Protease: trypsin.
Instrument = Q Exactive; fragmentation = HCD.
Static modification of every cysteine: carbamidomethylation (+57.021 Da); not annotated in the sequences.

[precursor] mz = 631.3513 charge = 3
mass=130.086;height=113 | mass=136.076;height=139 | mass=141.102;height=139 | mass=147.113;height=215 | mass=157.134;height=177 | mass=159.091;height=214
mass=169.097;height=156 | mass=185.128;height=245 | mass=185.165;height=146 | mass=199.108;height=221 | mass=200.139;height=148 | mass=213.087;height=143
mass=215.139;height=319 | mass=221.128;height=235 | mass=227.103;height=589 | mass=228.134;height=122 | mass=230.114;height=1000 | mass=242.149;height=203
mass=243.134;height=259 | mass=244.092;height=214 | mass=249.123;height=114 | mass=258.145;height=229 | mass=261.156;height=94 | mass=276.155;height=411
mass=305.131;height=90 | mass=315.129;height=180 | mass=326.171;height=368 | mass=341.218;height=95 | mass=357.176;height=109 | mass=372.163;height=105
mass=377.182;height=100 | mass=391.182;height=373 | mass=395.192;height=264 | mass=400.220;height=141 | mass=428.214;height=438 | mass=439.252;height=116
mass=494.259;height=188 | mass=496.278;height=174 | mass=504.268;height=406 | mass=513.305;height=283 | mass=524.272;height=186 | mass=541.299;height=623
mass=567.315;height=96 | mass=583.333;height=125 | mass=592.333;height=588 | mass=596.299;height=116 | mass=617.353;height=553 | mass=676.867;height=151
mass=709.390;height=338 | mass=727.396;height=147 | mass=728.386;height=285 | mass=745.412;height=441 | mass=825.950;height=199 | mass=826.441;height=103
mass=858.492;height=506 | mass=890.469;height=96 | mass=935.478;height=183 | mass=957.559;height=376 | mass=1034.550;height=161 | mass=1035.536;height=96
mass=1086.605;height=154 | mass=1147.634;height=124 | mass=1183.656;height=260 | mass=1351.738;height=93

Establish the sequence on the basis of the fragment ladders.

A neutral mass of 1891.032 Da follows from the precursor at m/z 631.3513 with charge 3+.

y series, read from the C-terminus, starting from water plus a proton (19.018):
y1 147.113: +128.095 = K
y2 276.155: +129.042 = E
y3 391.182: +115.027 = D
y4 504.268: +113.086 = L/I
y5 617.353: +113.085 = L/I
y6 745.412: +128.059 = Q
y7 858.492: +113.080 = L/I
y8 957.559: +99.067 = V
y9 1086.605: +129.046 = E
y10 1183.656: +97.051 = P
y12 1351.738: +168.082 = a gap (could be A + P, in either order)
Delta mass, final y ion to intact peptide (MH+): 540.30 = a gap of unknown composition

b series, reading in from the N-terminus, initial value a proton (1.007):
b2 185.128: +184.121 = a gap (could be A + L/I, in either order)
b4 428.214: +243.086 = a gap (could be D + Q, or E + N, or G + W, in either order)
b5 541.299: +113.085 = L/I
b7 709.390: +168.091 = a gap (could be A + P, in either order)
b9 935.478: +226.088 = a gap (could be E + P, in either order)
b10 1034.550: +99.072 = V
b11 1147.634: +113.084 = L/I

From these steps alone: [184.121 Da][243.086 Da]L[168.091 Da]PEVLQLLDEK. Mass does not tell L from I, so L stands for either.

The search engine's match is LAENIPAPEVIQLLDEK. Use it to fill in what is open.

- LA: calculated 184.121, observed 184.121
- EN: calculated 243.086, observed 243.086
- PA: calculated 168.090, observed 168.091
Total: 1891.030 Da calculated, 1891.032 Da from the precursor.

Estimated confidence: very strong, 99%
Fragment assignments: y1+ +K 147.113; y2+ +E 276.155; y3+ +D 391.182; y4+ +L 504.268; y5+ +L 617.353; y6+ +Q 745.412; y7+ +I 858.492; y8+ +V 957.559; y9+ +E 1086.605; y10+ +P 1183.656; y10++ 592.333; y12+ +PA 1351.738; b2+ +LA 185.128; b4+ +EN 428.214; b5+ +I 541.299; b7+ +PA 709.390; b9+ +PE 935.478; b10+ +V 1034.550; b11+ +I 1147.634; y1-NH3+ 130.086; y2-H2O+ 258.145; y6-H2O+ 727.396; y6-NH3+ 728.386; b5-NH3+ 524.272; a2+ 157.134; a4+ 400.220; a5+ 513.305; internal PA-CO 141.102; internal PA 169.097; internal PE-CO 199.108; internal NI-CO 200.139; internal PE 227.103; internal NI 228.134; internal IQ 242.149; internal EN 244.092; internal AEN 315.129; internal PEV 326.171; internal VIQ 341.218; internal ENI 357.176; internal PAPE 395.192; internal PEVI 439.252; internal PAPEV 494.259; internal PEVIQ 567.315